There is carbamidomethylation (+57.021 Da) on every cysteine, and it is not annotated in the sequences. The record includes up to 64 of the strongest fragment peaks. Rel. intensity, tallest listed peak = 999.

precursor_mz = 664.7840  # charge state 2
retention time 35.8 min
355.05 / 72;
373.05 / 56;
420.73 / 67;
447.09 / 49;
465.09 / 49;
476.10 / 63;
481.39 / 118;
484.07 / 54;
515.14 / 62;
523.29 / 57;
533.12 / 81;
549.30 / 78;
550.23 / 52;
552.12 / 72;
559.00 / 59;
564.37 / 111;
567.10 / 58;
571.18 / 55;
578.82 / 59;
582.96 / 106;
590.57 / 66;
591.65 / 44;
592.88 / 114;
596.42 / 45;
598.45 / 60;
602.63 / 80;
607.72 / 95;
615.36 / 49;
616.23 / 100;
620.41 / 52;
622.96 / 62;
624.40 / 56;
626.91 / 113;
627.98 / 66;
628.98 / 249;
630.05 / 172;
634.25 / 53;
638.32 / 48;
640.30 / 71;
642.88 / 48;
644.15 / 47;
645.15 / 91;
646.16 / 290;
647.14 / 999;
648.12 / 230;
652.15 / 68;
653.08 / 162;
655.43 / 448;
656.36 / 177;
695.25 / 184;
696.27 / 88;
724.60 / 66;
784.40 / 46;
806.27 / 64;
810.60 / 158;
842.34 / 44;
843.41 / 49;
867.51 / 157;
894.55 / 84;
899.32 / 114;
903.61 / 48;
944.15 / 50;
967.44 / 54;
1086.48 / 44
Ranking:
1) SGGGGGGGFGDSGFGR [confident, 99%]
Theoretical neutral mass: 1327.5541 Da
Mass error: -0.5 ppm
Matched intensity: 23%
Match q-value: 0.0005
Observed mass: 1327.553 Da
Identified fragments: 523.29: y5, 638.32: y6, 695.25: y7, 842.34: y8, 899.32: y9, 564.37: y13(2+), 592.88: y14(2+), 373.05: b6, 634.25: b9, 806.27: b11, 355.05: b6-H2O, 616.23: b9-H2O, 655.43: parent-H2O(2+), 696.27: y7 isotope

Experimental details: Peptides were generated by digestion with trypsin. The technique used to fragment the peptides was CID. Fragment tolerance: 0.5 m/z.